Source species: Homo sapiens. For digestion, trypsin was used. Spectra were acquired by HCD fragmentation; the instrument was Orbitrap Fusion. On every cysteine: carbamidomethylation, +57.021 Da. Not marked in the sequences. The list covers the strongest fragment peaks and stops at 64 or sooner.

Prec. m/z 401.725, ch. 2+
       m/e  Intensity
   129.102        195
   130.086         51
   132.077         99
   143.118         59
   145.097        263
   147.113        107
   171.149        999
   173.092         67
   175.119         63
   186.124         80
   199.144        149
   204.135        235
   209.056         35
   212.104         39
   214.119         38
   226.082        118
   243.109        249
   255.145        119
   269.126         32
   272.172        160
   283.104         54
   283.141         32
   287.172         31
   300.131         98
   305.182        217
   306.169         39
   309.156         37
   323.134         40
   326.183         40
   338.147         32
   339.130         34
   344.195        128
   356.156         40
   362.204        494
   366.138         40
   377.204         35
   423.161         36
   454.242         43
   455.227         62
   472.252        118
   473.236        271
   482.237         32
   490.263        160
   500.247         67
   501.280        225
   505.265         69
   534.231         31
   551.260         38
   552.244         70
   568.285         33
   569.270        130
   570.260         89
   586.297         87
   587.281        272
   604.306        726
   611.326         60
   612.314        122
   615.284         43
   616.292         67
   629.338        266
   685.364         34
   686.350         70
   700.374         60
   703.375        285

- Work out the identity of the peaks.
  129.102 → y1-H2O
130.086 → y1-NH3
147.113 → y1
171.149 → a2
173.092 → y4-NH3(2+)
186.124 → y2-H2O
199.144 → b2
204.135 → y2
214.119 → int VN
243.109 → int NQ
287.172 → y3-H2O
300.131 → int NQG
305.182 → y3
344.195 → y4-H2O
362.204 → y4
472.252 → y5-H2O
473.236 → y5-NH3
490.263 → y5
586.297 → y6-H2O
587.281 → y6-NH3
604.306 → y6
685.364 → y7-H2O
686.350 → y7-NH3
703.375 → y7

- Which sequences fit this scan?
  VVNQGTGK
ID confidence: 0.99

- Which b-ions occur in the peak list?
  b2.

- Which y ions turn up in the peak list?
  y1, y2, y3, y4, y5, y6 and y7.

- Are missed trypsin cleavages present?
  It has none.

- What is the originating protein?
  Zinc finger CCHC domain-containing protein 17 (ZCCHC17, Q9NP64), residues 89 to 96.